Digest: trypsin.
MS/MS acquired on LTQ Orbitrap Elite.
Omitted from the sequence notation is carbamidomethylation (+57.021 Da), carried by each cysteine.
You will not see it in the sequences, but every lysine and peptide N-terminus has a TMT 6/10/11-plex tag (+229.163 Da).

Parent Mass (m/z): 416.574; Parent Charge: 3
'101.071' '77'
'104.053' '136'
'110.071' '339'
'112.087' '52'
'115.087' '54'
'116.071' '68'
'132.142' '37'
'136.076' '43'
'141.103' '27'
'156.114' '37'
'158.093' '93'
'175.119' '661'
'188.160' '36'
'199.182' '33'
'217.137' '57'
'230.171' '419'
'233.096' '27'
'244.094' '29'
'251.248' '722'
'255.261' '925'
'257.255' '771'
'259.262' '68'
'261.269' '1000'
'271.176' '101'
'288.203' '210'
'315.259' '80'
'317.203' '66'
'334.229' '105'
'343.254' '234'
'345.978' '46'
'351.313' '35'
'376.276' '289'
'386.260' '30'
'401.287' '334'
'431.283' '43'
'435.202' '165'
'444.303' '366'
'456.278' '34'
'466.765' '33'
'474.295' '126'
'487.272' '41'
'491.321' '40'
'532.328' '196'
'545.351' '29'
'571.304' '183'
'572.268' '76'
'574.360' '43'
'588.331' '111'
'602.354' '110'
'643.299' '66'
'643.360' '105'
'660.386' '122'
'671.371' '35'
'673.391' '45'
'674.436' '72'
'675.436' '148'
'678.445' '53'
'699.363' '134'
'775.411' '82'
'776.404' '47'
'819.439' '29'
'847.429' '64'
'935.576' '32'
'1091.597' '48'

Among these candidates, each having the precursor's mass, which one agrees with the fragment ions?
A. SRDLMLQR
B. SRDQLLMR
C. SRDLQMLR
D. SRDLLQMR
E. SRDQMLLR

Select E (SRDQMLLR).

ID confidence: 0.99
Peak annotations: Q immonium at 101.071; M immonium at 104.053; R-NH3 immonium at 112.087; y1-NH3 at 158.093; y1 at 175.119; whole tag at 230.171; y2-NH3 at 271.176; y2 at 288.203; b1 at 317.203; y3 at 401.287; b2-NH3 at 456.278; y4 at 532.328; b3-NH3 at 571.304; b3 at 588.331; y5-NH3 at 643.360; y5 at 660.386; b4-NH3 at 699.363; y6 at 775.411; a5 at 819.439; b5 at 847.429
Probably mixed in: IMQAHMER/3 at m/z 415.55, with y3 at 435.202; b2 at 474.295; b3 at 602.354; y5 at 643.299; b4 at 673.391